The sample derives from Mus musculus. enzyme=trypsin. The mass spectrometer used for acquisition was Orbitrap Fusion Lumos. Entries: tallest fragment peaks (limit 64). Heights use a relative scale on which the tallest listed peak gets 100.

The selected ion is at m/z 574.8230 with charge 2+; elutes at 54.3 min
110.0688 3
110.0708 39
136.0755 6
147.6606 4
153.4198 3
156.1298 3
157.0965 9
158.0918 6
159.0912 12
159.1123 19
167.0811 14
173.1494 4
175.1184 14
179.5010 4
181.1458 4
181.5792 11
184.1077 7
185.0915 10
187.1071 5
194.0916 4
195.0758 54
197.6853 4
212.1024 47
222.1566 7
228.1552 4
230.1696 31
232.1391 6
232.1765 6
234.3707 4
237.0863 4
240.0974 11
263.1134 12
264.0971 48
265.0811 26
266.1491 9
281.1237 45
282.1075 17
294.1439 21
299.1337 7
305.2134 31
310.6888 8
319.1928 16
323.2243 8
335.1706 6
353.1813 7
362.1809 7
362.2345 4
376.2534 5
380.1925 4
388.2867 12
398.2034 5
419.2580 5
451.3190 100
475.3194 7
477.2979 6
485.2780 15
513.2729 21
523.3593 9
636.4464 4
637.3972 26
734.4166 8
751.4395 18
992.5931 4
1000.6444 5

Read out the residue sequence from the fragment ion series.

With m/z 574.8230 and charge 2+, the precursor has a neutral mass of 1147.631 Da.

The y ions, taken from the C-terminus, build up from water plus a proton (19.018):
y1 451.3190: +432.3012 = K(+304.21)
y2 637.3972: +186.0782 = W
y3 751.4395: +114.0423 = N
From the final y ion to the whole peptide (MH+): 397.20 = a stretch of undetermined residues

b fragments, read from the N-terminus, starting with one proton (1.007):
b2 212.1024: +211.0951 = possibly N + P (order not shown)
b3 299.1337: +87.0313 = S
b4 398.2034: +99.0697 = V
From the end of the b ladder to the whole peptide (MH+, less water): 732.42 = a stretch of undetermined residues

Partial sequence: (211.0951 Da)SVNWK[TMTpro].

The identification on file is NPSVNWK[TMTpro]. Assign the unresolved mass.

Gap 211.0951 -> NP (211.096)
Whole peptide: calculated 1147.631 Da, measured 1147.631.

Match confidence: probable
Fragment matches: 159.09 immonium W | 184.11 a2 | 194.09 b2-18 | 195.08 b2-17 | 212.10 b2 | 281.12 b3-18 | 282.11 b3-17 | 299.13 b3 | 305.21 whole tag | 380.19 b4-18 | 398.20 b4 | 451.32 y1 | 637.40 y2 | 734.42 y3-17 | 751.44 y3